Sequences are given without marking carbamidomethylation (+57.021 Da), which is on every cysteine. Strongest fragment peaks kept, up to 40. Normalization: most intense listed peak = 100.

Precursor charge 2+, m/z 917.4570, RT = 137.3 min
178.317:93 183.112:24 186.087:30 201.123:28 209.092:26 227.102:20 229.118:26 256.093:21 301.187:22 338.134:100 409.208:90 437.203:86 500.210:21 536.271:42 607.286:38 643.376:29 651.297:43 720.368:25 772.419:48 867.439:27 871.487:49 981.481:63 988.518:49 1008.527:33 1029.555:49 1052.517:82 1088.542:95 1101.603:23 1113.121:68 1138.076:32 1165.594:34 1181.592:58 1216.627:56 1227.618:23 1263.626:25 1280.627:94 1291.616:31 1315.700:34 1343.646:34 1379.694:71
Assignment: EPEVVDLANFLNAM[+15.9949]GAK (confident)
Error: +0.9 ppm
Share of listed intensity explained: 55%
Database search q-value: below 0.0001
Precursor neutral mass: 1832.899 Da
Residues the ladder does not order: E1-P2, E3-V4, N12-K17
Ion assignments: 607.286: y6; 720.368: y7 +L; 867.439: y8 +F; 981.481: y9 +N; 1052.517: y10 +A; 1165.594: y11 +L; 1280.627: y12 +D; 1379.694: y13 +V; 227.102: b2 +EP; 1227.618: b11; 201.123: y2-NH3; 988.518: y10-CH4SO; 1101.603: y11-CH4SO; 1216.627: y12-CH4SO; 1315.700: y13-CH4SO; 209.092: b2-H2O; 338.134: b3-H2O; 437.203: b4-H2O; 536.271: b5-H2O; 651.297: b6-H2O; 186.087: int(AN); 229.118: int(EV)

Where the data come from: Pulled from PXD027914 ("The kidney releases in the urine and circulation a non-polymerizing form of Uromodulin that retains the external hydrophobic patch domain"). Sample conditions: organism: Homo sapiens; method: Orbitrap Fusion Lumos, trypsin digest, EThcD. Protease for the digest: trypsin. Frag. method: HCD.